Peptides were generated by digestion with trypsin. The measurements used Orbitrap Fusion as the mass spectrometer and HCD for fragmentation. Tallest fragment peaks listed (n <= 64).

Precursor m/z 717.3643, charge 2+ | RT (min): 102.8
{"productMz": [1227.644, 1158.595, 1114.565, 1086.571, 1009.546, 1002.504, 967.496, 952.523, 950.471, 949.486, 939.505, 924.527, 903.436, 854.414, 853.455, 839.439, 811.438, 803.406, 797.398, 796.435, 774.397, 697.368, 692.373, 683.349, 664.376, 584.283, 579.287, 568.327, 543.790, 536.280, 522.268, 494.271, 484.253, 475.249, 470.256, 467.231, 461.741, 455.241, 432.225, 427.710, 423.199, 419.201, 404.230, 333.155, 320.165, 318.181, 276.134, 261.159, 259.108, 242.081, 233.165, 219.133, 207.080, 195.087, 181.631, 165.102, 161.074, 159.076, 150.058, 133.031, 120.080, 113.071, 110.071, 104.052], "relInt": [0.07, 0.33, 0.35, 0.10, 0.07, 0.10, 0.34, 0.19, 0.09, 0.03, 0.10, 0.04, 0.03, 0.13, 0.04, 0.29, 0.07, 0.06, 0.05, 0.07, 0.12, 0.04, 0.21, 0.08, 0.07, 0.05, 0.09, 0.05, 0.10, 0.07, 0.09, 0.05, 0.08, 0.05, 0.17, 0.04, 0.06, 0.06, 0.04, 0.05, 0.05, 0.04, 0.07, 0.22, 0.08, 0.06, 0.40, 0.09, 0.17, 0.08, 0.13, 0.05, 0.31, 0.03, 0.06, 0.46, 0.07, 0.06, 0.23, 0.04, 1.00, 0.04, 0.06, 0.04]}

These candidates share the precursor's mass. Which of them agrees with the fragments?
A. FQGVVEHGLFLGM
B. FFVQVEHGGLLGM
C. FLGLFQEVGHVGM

Candidate A. b and y ions matched: 18 for A, 6 for B and 5 for C.

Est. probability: 99%
What each peak is: immonium M at 104.052, immonium H at 110.071, immonium F at 120.080, y1 at 150.058, int. HG at 195.087, y2 at 207.080, int. LF-CO at 233.165, b2-NH3 at 259.108, int. LF at 261.159, b2 at 276.134, int. GLF at 318.181, y3 at 320.165, b3 at 333.155, a4 at 404.230, b8-NH3++ at 419.201, int. VEHG at 423.199, b8++ at 427.710, b4 at 432.225, int. HGLF at 455.241, y4 at 467.231, b9-H2O++ at 475.249, b9++ at 484.253, y7 at 774.397, b7 at 797.398, b8 at 854.414, y8 at 903.436, a9 at 939.505, b9-H2O at 949.486, b9-NH3 at 950.471, b9 at 967.496, y9 at 1002.504, a10 at 1086.571, b10 at 1114.565, y11 at 1158.595, b11 at 1227.644